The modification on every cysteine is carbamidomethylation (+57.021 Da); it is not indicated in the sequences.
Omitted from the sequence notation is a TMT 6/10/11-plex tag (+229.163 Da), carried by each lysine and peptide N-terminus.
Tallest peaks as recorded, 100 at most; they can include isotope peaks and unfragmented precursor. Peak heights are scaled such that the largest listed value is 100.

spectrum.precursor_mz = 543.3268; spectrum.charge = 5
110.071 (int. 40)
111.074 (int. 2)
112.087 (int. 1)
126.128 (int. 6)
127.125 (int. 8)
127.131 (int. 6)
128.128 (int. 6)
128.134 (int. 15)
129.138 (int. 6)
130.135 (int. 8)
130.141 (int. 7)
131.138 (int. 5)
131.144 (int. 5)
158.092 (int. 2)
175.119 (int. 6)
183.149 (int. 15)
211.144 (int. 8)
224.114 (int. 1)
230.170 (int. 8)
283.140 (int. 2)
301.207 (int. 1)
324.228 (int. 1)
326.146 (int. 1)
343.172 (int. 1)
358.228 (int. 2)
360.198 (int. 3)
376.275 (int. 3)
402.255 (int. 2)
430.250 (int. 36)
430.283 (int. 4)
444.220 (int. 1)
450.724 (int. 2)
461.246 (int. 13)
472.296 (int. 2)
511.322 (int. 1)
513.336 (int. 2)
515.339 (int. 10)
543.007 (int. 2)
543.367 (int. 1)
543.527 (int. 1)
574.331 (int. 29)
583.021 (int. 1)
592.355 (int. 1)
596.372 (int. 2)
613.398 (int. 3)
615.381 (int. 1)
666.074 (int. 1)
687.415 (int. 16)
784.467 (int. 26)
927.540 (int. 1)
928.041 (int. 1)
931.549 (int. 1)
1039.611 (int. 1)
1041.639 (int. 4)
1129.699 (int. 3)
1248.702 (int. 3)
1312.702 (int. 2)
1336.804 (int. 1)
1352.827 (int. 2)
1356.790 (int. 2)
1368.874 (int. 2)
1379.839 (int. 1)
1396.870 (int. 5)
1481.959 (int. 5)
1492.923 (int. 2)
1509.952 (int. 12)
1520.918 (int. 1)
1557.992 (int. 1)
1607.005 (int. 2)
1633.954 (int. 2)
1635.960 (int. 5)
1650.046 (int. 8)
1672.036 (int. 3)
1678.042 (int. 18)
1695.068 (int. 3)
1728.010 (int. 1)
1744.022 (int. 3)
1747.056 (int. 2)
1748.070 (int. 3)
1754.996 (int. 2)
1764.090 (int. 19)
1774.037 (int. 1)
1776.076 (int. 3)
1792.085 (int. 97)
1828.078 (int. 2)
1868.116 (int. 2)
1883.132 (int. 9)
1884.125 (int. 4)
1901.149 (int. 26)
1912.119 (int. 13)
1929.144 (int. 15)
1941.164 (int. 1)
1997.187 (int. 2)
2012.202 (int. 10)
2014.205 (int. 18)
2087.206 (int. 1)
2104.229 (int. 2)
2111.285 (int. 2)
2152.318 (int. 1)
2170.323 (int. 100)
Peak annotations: 175.119 is y(1)+ +R; 360.198 is y(3)+ +GQ; 461.246 is y(4)+ +T; 574.331 is y(5)+ +L; 687.415 is y(6)+ +L; 784.467 is y(7)+ +P; 358.228 is b(1)+ +Q; 613.398 is b(3)+ +VR; 1039.611 is b(7)+; 1396.870 is b(8)+ +K; 1509.952 is b(9)+ +L; 1607.005 is b(10)+ +P; 1678.042 is b(11)+ +A; 1792.085 is b(12)+ +N; 1929.144 is b(13)+ +H; 158.092 is y(1)-NH3+; 343.172 is y(3)-NH3+; 444.220 is y(4)-NH3+; 596.372 is b(3)-NH3+; 1379.839 is b(8)-NH3+; 1492.923 is b(9)-NH3+; 1912.119 is b(13)-NH3+; 1368.874 is a(8)+; 1481.959 is a(9)+; 1650.046 is a(11)+; 1764.090 is a(12)+; 1901.149 is a(13)+; 183.149 is int(LP-CO); 211.144 is int(LP); 283.140 is int(PAN); 324.228 is int(PLL); 110.071 is H immonium; 112.087 is R-NH3 immonium; 230.170 is whole tag; 126.128 is tag reporter; 127.125 is tag reporter; 127.131 is tag reporter; 128.128 is tag reporter; 128.134 is tag reporter; 129.138 is tag reporter; 130.135 is tag reporter; 130.141 is tag reporter; 131.138 is tag reporter; 131.144 is tag reporter; 111.074 is H immonium iso1
Call: QVRPVTEKLPANHPLLTGQR
Confidence: 99%
Matched intensity: 63%; Bond coverage: 14 of 19; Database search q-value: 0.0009; Organism: Homo sapiens; Observed mass: 2711.598 Da; Order not shown by the fragments: V2-R3, P4-E7, G18-Q19

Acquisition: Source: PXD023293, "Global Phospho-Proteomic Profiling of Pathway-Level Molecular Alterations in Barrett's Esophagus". Species: Homo sapiens. Sample details: material: esophageal biopsy; multiplexed: Barrett's esophagus, paired adjacent normal and non-Barrett's control biopsies. Protein digestion was performed with trypsin. Analysis was carried out on Q Exactive HF-X. Processing: isotope clusters collapsed and converted to charge 1; other peaks left as measured.